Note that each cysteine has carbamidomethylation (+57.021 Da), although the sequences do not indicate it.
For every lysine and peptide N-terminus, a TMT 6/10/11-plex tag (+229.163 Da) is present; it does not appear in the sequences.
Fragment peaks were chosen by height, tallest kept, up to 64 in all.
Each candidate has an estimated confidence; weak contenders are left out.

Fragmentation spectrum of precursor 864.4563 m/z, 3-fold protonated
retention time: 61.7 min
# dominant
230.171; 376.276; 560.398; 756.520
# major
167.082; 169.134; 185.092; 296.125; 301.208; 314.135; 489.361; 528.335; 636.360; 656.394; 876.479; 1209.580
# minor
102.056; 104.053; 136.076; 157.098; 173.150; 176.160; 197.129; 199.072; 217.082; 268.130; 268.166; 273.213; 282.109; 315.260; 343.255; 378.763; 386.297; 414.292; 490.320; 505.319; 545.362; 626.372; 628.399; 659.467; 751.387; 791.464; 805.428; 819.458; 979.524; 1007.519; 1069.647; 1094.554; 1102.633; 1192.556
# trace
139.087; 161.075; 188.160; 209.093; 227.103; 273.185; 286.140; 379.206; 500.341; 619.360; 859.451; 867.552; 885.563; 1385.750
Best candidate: ALNQYGMSDPSEPSEPVALK
Probability correct: 0.99
Mods: only the fixed ones | Calculated mass: 2590.3354 Da | Precursor error: +4.5 ppm | Backbone bonds with an ion: 16 of 19 | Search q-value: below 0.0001 | Protein: Myomesin-3 (Myom3, A2ABU4) | Taxon: Mus musculus | Neutral mass: 2590.347 Da | Order not fixed by the main ion series: P10-E12, P13-S14
Peak identities: 102.056 = E immonium, 104.053 = M immonium, 136.076 = Y immonium, 157.098 = internal PS-28, 167.082 = internal PS-18, 169.134 = internal PV-28, 185.092 = internal PS, 197.129 = internal PV, 199.072 = internal SE-18, 209.093 = internal EP-18, 217.082 = internal SE, 227.103 = internal EP, 230.171 = intact tag, 268.166 = internal PVA, 273.213 = a1, 296.125 = internal PSE-18, 301.208 = b1, 314.135 = internal PSE, 376.276 = y1, 378.763 = y5^2, 386.297 = a2, 414.292 = b2, 489.361 = y2, 500.341 = a3, 528.335 = b3, 560.398 = y3, 628.399 = a4, 656.394 = b4, 659.467 = y4, 756.520 = y5, 791.464 = a5, 819.458 = b5, 859.451 = b6-17, 867.552 = y6-18, 876.479 = b6, 885.563 = y6, 979.524 = a7, 1007.519 = b7, 1069.647 = y8, 1094.554 = b8, 1192.556 = b9-17, 1209.580 = b9

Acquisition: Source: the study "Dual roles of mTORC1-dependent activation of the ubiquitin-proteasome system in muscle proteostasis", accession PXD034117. Species sampled: Mus musculus. The sample: material: skeletal muscle. The enzyme used for digestion was trypsin. Measurements were performed with Q Exactive HF as the instrument.